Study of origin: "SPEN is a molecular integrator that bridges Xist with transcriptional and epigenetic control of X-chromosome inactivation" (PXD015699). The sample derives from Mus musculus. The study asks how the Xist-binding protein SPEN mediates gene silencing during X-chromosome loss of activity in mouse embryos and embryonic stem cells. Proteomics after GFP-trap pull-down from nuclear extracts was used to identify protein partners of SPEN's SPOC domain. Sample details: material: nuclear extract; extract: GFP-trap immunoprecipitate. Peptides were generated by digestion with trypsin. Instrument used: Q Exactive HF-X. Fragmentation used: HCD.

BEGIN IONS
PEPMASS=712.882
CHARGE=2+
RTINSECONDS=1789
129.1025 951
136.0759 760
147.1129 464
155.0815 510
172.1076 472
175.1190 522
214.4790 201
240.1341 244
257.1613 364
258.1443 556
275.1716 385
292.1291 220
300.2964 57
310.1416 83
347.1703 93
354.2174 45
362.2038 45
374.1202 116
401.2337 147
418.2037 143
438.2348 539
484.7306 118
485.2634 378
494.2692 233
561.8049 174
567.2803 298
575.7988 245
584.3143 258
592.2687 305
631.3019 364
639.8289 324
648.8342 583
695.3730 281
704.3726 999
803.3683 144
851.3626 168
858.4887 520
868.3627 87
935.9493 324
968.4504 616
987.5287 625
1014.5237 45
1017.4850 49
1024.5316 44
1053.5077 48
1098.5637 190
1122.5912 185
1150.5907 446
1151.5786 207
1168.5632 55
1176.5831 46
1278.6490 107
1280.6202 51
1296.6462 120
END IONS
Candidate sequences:
1. MLRESLKEYQK (near certain)
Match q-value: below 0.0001; Protein: Nuclear pore complex protein Nup155 (Nup155, Q99P88); Location: 896-906; Organism: Mus musculus
Annotated peaks: [(129.1025, "y(1)-18"), (136.0759, "immonium Y"), (147.1129, "y(1)"), (257.1613, "y(2)-18"), (258.1443, "y(2)-17"), (275.1716, "y(2)"), (292.1291, "internal YQ"), (401.2337, "b(3)"), (438.2348, "y(3)"), (485.2634, "b(8)-18(2+)"), (494.2692, "b(8)(2+)"), (567.2803, "y(4)"), (575.7988, "b(9)(2+)"), (639.8289, "b(10)(2+)"), (695.3730, "y(5)"), (704.3726, "prec-17(2+)"), (858.4887, "b(7)"), (987.5287, "b(8)"), (1024.5316, "y(8)"), (1122.5912, "a(9)"), (1150.5907, "b(9)"), (1278.6490, "b(10)")]